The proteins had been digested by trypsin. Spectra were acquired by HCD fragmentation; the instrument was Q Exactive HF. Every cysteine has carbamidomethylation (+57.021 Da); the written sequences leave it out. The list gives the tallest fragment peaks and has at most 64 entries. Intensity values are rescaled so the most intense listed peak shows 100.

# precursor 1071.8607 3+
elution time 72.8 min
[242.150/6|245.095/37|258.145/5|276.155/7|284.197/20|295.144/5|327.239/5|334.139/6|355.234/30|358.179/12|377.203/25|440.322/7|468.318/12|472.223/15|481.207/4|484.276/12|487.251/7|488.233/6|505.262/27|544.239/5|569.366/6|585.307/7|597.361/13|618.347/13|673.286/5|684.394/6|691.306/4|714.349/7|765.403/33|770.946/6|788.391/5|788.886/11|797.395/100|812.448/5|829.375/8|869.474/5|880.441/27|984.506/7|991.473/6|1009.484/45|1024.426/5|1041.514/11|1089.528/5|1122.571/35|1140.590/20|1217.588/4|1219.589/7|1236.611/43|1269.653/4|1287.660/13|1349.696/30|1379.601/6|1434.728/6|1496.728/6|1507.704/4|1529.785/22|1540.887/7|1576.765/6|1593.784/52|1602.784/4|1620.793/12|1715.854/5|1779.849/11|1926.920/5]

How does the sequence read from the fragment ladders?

The 3+ precursor ion, m/z 1071.8607, has neutral mass 3212.560 Da.

y series, C-terminal residue first, counted from water plus a proton (19.018):
y2 276.155: +257.137 = maybe E + K, or R + T; order not shown
y3 377.203: +101.048 = T
y4 505.262: +128.059 = Q
y5 618.347: +113.085 = L/I
y7 880.441: +262.094 = maybe D + F, or M + M; order not shown
y8 1009.484: +129.043 = E
y9 1122.571: +113.087 = L/I
y10 1236.611: +114.040 = N
y11 1349.696: +113.085 = L/I
y12 1496.728: +147.032 = M(+15.99)
y13 1593.784: +97.056 = P
y? 1779.849: +186.065 = maybe W, or A + D, or E + G; order not shown
y? 1926.920: +147.071 = F
From the final y ion to the full peptide (MH+): 1286.65 = an open gap

Start at 1.007 (a proton) and follow the b series from the N-terminus:
b? 284.197: +283.190 = an open gap
b? 355.234: +71.037 = A
b? 468.318: +113.084 = L/I
b? 597.361: +129.043 = E
b? 684.394: +87.033 = S
b? 812.448: +128.054 = Q
b? 869.474: +57.026 = G
b? 1041.514: +172.040 = maybe D + G; order not shown
b? 1140.590: +99.076 = V
b? 1287.660: +147.070 = F
b? 1434.728: +147.068 = F
b? 1620.793: +186.065 = maybe W, or A + D, or E + G; order not shown

Partial sequence: [283.190]ALESQG[172.040]VFF[186.065]PM(+15.99)LNLE[262.094]LQT[257.137]. Any L could be I.

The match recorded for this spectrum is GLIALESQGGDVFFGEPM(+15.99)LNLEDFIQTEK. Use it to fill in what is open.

The gap of 283.190 is GLI, calculated 283.190.
The gap of 172.040 is GD, calculated 172.048.
The gap of 186.065 is GE, calculated 186.064.
The gap of 262.094 is DF, calculated 262.095.
The gap of 257.137 is EK, calculated 257.138.
The peptide's calculated mass is 3212.559 Da.

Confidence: 99%
Annotation:
  276.155 y2
  377.203 y3
  505.262 y4
  618.347 y5
  880.441 y7
  1009.484 y8
  1122.571 y9
  1236.611 y10
  1349.696 y11
  1496.728 y12
  1593.784 y13
  797.395 y13²⁺
  1779.849 y15
  1926.920 y16
  284.197 b3
  355.234 b4
  468.318 b5
  597.361 b6
  684.394 b7
  812.448 b8
  869.474 b9
  1041.514 b11
  1140.590 b12
  1287.660 b13
  1434.728 b14
  1620.793 b16
  258.145 y2-H2O
  487.251 y4-H2O
  488.233 y4-NH3
  991.473 y8-H2O
  1219.589 y10-NH3
  1529.785 y13-CH4SO
  1576.765 y13-NH3
  788.391 y13-H2O²⁺
  788.886 y13-NH3²⁺
  1715.854 y15-CH4SO
  1269.653 b13-H2O
  1602.784 b16-H2O
  327.239 a4
  440.322 a5
  569.366 a6
  242.150 int(IQ)
  245.095 int(PM(+15.99))
  295.144 int(FF)
  334.139 int(FGE)
  358.179 int(PM(+15.99)L)
  472.223 int(PM(+15.99)LN)
  481.207 int(FFGE)
  585.307 int(PM(+15.99)LNL)
  714.349 int(PM(+15.99)LNLE)